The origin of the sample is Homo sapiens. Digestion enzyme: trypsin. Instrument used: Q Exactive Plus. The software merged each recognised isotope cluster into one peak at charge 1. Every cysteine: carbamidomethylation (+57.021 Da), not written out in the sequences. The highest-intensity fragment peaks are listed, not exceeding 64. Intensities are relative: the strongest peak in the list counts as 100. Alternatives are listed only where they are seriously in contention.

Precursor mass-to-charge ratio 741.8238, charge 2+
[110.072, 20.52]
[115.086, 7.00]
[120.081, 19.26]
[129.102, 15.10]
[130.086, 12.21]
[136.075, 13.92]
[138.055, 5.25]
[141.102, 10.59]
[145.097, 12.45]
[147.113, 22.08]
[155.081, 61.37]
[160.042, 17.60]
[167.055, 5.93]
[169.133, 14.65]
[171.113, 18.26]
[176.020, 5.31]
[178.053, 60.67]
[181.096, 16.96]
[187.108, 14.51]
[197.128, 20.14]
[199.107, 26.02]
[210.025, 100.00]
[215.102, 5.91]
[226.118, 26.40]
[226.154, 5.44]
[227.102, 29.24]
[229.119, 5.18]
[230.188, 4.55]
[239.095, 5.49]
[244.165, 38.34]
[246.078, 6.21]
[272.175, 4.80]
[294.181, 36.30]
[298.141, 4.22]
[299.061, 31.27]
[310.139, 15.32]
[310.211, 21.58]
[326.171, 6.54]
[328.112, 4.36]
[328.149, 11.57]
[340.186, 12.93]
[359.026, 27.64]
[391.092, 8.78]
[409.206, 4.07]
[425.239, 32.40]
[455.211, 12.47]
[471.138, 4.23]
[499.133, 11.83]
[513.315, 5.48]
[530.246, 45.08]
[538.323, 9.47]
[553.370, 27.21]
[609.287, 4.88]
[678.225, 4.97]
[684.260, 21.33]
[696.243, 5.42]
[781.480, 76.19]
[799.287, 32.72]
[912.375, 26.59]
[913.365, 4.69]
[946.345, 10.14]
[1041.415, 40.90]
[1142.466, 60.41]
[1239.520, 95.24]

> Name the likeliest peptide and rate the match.
ATAPTELN[+0.9840]CDDFK (99%)

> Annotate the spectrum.
147.113 -> y1; 294.181 -> y2; 409.206 -> y3; 684.260 -> y5; 799.287 -> y6; 912.375 -> y7; 1041.415 -> y8; 1142.466 -> y9; 1239.520 -> y10; 129.102 -> y1-H2O; 130.086 -> y1-NH3; 155.081 -> b2-H2O; 226.118 -> b3-H2O; 145.097 -> a2; 310.139 -> internal PTE-H2O; 328.149 -> internal PTE; 391.092 -> internal N[+0.9840]CD; 120.081 -> imm. F

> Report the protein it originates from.
Serine protease inhibitor Kazal-type 5 (SPINK5, Q9NQ38), residues 89 to 101.

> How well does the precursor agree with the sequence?
With a calculated m/z of 741.8245, the error comes to -0.9 ppm.

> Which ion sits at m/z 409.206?
The peak at m/z 409.206 is the ion y3, which here means the last 3 residues (DFK), charge 1+.

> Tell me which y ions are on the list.
y1, y2, y3, y5, y6, y7, y8, y9 and y10.